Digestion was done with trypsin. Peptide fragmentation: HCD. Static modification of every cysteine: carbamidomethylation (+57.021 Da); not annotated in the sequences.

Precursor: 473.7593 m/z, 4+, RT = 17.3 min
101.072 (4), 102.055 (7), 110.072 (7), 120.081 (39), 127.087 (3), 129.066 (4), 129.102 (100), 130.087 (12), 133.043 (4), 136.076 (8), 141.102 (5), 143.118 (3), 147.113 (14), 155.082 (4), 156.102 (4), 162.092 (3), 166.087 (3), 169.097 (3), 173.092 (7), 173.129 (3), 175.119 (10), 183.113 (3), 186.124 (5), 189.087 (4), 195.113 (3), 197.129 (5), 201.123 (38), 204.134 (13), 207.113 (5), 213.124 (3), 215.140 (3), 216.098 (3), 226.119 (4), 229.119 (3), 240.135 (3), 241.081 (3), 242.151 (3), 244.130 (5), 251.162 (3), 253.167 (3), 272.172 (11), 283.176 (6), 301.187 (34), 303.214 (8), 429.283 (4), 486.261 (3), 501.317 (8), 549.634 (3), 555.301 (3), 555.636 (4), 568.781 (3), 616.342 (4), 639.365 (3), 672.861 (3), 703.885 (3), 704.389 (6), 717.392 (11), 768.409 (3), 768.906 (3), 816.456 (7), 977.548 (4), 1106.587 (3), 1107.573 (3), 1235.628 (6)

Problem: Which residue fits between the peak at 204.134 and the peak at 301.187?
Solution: A residue mass of 97.053, that of proline (P), matches the observed gap of 97.053.

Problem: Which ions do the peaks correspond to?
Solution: 147.113 = y1 | 204.134 = y2 | 301.187 = y3 | 429.283 = y4 | 639.365 = y11²⁺ | 703.885 = y12²⁺ | 768.409 = y13²⁺ | 555.301 = y14³⁺ | 229.119 = b2 | 486.261 = b4 | 129.102 = y1-H2O | 130.087 = y1-NH3 | 186.124 = y2-H2O | 283.176 = y3-H2O | 201.123 = a2 | 102.055 = immonium E | 136.076 = immonium Y | 555.636 = y14³⁺ M+1 | 768.906 = y13²⁺ M+1

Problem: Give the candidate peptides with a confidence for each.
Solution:
* DIKEETYRVETVKPGK (confidence 0.99)
Probable co-eluting peptide: FSQSTGDIDKVTDTKPR/4 at m/z 474.49, with 175.119 = y1 | 272.172 = y2 | 501.317 = y4 | 616.342 = y5 | 717.392 = y6 | 816.456 = y7